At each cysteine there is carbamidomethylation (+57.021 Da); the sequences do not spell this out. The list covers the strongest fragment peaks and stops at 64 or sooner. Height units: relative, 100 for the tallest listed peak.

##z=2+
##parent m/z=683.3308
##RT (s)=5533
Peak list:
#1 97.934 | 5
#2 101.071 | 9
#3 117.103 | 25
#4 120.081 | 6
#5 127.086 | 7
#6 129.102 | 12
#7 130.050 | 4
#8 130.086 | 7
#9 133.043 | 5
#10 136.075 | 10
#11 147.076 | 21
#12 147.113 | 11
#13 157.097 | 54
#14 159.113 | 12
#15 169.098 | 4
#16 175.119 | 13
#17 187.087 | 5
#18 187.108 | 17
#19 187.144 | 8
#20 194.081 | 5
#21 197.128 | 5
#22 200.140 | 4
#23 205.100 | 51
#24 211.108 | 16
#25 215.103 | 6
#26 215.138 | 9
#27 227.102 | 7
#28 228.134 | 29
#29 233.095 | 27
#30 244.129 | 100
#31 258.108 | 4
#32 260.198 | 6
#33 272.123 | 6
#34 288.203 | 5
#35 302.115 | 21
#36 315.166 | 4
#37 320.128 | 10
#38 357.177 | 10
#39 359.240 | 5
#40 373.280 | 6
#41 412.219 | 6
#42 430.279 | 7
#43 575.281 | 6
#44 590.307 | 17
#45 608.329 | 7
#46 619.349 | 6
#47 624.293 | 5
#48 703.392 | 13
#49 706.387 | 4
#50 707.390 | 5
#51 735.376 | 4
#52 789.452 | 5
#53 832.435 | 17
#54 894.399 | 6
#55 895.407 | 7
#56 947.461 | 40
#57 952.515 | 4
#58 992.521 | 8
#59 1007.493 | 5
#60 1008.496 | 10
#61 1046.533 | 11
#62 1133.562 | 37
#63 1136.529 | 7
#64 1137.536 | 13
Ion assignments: y1+ +R (175.119), y2+ +I (288.203), y3+ +A (359.240), y4+ +A (430.279), y5+ +C (590.307), y6+ +L (703.392), y7+ +E (832.435), y8+ +D (947.461), y9+ +V (1046.533), y10+ +S (1133.562), b2+ +TM (233.095), b3+ +S (320.128), y11-NH3++ (624.293), b3-H2O+ (302.115), a2+ (205.100), Imm-C(cam) (133.043)
Best match: TMSVDELCAAIR
Estimated probability: 0.99
Modified residues: only the fixed ones | Theoretical neutral mass: 1364.6428 Da | Matched intensity: 35% | Protein: RNA-binding protein RO60 (NEMVEDRAFT_v1g199545, A7RN19) | Protein positions: 236-247 | Precursor neutral mass: 1364.647 Da

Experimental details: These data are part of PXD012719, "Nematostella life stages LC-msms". Material from Nematostella vectensis was analysed. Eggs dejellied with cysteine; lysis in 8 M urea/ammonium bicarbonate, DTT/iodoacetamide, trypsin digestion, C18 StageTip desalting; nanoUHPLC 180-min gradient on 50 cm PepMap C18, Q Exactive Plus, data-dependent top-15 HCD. Digestion was done with trypsin. Fragmentation type: HCD.